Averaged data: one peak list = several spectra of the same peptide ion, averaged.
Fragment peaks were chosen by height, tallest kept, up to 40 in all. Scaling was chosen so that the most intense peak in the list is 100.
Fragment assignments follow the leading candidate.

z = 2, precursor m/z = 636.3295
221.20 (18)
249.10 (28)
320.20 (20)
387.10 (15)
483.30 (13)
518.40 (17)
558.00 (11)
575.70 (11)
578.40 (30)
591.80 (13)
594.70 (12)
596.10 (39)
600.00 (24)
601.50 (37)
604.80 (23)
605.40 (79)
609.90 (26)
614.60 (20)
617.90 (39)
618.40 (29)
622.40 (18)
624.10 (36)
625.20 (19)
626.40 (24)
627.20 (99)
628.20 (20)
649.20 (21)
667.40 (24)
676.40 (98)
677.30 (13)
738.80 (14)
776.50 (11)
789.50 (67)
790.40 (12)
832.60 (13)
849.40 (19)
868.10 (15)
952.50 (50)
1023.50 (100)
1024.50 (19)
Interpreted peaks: {"518.40": "y(4)", "605.40": "y(5) +S", "676.40": "y(6) +A", "789.50": "y(7) +L", "952.50": "y(8) +Y", "1023.50": "y(9) +A", "249.10": "b(2) +TF", "320.20": "b(3) +A", "483.30": "b(4) +Y", "667.40": "b(6) +LA", "578.40": "b(5)-H2O", "849.40": "b(8)-H2O", "221.20": "a(2)", "627.20": "parent-H2O^2+", "677.30": "y(6) iso1", "790.40": "y(7) iso1", "1024.50": "y(9) iso1"}
Peptide: TFAYLASIEEK - confident
Molecular formula: C59H90N12O19 | Theoretical neutral mass: 1270.6445 Da | Species: Schizosaccharomyces pombe

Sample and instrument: In terms of species, the sample is from Schizosaccharomyces pombe. Ion dissociation was performed by CID. Fragment m/z values are accurate only to about 0.5.